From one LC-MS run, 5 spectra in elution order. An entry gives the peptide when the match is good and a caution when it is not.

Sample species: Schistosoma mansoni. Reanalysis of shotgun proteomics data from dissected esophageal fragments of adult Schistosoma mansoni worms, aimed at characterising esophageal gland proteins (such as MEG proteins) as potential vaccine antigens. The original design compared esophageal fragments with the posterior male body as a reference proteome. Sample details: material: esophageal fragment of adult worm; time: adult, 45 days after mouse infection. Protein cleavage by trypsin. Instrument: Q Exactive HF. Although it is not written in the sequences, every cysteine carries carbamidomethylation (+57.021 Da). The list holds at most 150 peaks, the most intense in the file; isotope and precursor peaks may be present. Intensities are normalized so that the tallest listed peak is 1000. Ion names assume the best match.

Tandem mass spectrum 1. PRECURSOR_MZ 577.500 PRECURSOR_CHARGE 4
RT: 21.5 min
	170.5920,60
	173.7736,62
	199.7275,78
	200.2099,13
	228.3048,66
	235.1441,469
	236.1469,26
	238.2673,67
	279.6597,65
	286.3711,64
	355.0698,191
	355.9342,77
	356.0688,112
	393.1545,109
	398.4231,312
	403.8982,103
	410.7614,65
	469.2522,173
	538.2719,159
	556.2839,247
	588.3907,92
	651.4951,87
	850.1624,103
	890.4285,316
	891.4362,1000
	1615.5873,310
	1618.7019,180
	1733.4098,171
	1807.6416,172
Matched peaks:
m/z 469.25: b4
m/z 556.28: b5 +S
m/z 538.27: b5-18
ID: RTPNSEDDDSKGEEDEDQLK
How sure: 60%

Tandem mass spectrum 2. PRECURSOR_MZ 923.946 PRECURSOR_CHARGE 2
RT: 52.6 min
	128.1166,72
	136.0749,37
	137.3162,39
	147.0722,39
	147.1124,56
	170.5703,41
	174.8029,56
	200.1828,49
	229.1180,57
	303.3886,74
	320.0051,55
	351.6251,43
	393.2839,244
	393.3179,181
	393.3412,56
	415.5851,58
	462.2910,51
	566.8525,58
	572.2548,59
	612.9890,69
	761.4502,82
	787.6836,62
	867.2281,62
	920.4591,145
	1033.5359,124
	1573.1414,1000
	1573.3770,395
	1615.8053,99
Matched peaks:
m/z 147.11: y1 +K
m/z 462.29: y4 +ITT
m/z 920.46: y8
m/z 1033.54: y9 +I
m/z 229.12: b2 +VE
ID: VEQEDNVIDDDIITTK
How sure: 90%

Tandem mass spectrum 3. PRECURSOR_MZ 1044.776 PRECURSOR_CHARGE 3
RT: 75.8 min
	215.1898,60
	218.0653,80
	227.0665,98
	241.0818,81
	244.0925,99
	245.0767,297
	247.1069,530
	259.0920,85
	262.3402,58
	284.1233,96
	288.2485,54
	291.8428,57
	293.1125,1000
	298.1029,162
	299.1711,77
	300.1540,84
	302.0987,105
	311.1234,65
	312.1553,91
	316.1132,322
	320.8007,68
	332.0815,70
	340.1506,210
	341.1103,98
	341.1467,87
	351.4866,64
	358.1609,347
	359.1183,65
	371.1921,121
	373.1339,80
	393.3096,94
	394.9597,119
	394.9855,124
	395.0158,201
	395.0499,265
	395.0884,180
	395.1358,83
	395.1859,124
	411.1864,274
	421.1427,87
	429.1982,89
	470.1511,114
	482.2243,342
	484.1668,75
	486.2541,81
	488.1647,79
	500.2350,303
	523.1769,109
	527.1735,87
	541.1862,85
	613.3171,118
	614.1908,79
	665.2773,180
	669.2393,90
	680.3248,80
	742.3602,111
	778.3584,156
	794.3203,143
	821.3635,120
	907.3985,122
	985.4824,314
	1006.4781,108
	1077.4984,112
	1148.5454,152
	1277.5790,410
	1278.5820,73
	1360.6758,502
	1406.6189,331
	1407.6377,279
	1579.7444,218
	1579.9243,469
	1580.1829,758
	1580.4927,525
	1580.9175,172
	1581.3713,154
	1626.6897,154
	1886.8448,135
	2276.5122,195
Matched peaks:
m/z 311.12: y2 +EY
m/z 669.24: y6
m/z 245.08: b2 +ED
m/z 358.16: b3 +L
m/z 429.20: b4 +A
m/z 500.24: b5 +A
m/z 613.32: b6 +L
m/z 742.36: b7 +E
m/z 985.48: b9 +KD
m/z 1148.55: b10 +Y
m/z 1277.58: b11 +E
m/z 1406.62: b12 +E
m/z 293.11: y2-18
m/z 227.07: b2-18
m/z 340.15: b3-18
m/z 411.19: b4-18
m/z 482.22: b5-18
m/z 244.09: int. GEG
m/z 298.10: int. EGE-18
m/z 300.15: int. DLA
m/z 302.10: int. EGD
m/z 316.11: int. EGE
m/z 359.12: int. GEGD
m/z 371.19: int. DLAA
m/z 373.13: int. EGEG
m/z 486.25: int. LEKD
m/z 1278.58: b11+i
ID: EDLAALEKDYEEVGVDSVEGEGEGDGEEY
How sure: 75%
Other contenders: EDLAALEKDYEEVGVDSVDGEGEGEGEEY (15%)
More than one sequence is compatible with the scan.

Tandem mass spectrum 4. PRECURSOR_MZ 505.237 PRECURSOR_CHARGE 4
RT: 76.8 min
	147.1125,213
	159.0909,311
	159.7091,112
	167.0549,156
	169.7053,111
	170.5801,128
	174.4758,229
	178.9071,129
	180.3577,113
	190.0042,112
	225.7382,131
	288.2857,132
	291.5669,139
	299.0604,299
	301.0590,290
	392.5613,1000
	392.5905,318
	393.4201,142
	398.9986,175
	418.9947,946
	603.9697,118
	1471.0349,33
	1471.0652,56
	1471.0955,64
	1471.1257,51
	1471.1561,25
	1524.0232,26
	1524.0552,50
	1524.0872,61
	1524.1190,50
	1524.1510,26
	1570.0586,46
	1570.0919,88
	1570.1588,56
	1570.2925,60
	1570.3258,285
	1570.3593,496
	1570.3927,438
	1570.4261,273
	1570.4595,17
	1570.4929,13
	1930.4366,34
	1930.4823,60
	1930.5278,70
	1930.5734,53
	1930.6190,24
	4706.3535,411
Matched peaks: none made
ID: none found

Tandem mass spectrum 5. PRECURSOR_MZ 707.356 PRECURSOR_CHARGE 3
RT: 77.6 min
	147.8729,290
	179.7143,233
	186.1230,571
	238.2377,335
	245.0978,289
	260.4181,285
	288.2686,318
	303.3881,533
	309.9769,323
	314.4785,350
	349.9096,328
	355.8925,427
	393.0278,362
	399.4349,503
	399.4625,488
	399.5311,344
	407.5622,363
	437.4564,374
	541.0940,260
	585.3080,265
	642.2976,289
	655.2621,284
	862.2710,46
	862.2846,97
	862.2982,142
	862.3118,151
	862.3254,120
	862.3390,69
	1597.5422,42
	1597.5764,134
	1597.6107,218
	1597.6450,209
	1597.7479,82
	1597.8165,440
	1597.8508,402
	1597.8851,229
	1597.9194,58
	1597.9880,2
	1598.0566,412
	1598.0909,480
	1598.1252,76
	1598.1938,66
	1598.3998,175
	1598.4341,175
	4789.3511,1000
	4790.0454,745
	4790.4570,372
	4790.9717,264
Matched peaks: none made
ID: no reliable match